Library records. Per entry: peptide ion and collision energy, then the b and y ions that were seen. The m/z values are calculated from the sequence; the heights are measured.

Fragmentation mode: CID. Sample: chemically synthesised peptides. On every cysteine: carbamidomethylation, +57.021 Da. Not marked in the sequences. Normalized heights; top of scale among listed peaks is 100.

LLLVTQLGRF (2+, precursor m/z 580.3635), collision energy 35
497.824|100%(b9 2+)  467.279|55%(y8 2+)  721.399|55%(y6)  379.209|38%(y3)  933.552|38%(y8)
540.376|32%(b5)  439.328|28%(b4)  820.468|27%(y7)  492.293|24%(y4)  781.518|23%(b7)
227.175|21%(b2)  340.259|21%(b3)  668.434|21%(b6)  322.187|15%(y2)  620.352|15%(y5)
838.540|10%(b8)  994.641|8%(b9)  523.821|4%(y9 2+)  361.203|1%(y6 2+)

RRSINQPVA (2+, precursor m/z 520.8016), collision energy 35
476.278|100%(b8 2+)  378.217|74%(b6 2+)  513.326|65%(b4)  426.744|59%(b7 2+)  286.176|53%(y3)
314.188|24%(b5 2+)  627.369|18%(b5)  755.427|15%(b6)  414.235|12%(y4)  442.751|12%(y8 2+)
884.495|9%(y8)  189.123|6%(y2)  313.210|6%(b2)  728.394|6%(y7)  400.242|3%(b3)

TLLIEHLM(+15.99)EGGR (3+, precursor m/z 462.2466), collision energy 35
585.800|100%(y10 2+)  529.258|21%(y9 2+)  215.139|12%(b2)  472.716|5%(y8 2+)  328.223|3%(b3)
441.307|2%(b4)  642.342|2%(y11 2+)  408.195|1%(y7 2+)

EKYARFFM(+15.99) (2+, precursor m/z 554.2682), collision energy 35
850.392|100%(y6)  489.747|31%(y7 2+)  687.328|31%(y5)  313.122|15%(y2)  421.208|15%(b3)
616.291|15%(y4)  942.483|15%(b7)  166.053|8%(y1)  460.190|8%(y3)

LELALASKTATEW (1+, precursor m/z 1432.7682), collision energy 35
1228.678|100%(b12)  927.551|31%(b9)  998.588|29%(b10)  1099.636|26%(b11)  1190.642|20%(y11)
822.399|19%(y7)  893.436|11%(y8)  611.376|10%(b6)  698.408|10%(b7)  826.503|10%(b8)
735.367|8%(y6)  1006.520|7%(y9)  1077.557|7%(y10)  540.339|3%(b5)  1319.684|3%(y12)
427.255|1%(b4)  506.225|1%(y4)

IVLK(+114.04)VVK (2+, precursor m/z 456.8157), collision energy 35
700.472|100%(y5)  213.160|26%(b2)  766.519|23%(b6)  587.388|16%(y4)  400.274|14%(y6 2+)
350.739|10%(y5 2+)  667.450|8%(b5)  246.181|7%(y2)  345.250|6%(y3)  147.113|5%(y1)
799.540|5%(y6)  568.382|4%(b4)  326.244|3%(b3)

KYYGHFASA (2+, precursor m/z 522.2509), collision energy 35
477.727|100%(b8 2+)  434.211|77%(b7 2+)  915.400|55%(y8)  649.309|46%(b5)  398.692|32%(b6 2+)
752.336|32%(y7)  867.415|32%(b7)  796.378|24%(b6)  455.229|17%(b3)  512.250|16%(b4)
589.273|16%(y6)  177.087|12%(y2)  395.193|10%(y4)  458.203|10%(y8 2+)  292.166|9%(b2)
325.158|6%(b5 2+)  532.251|5%(y5)  248.124|4%(y3)  256.629|2%(b4 2+)  376.672|2%(y7 2+)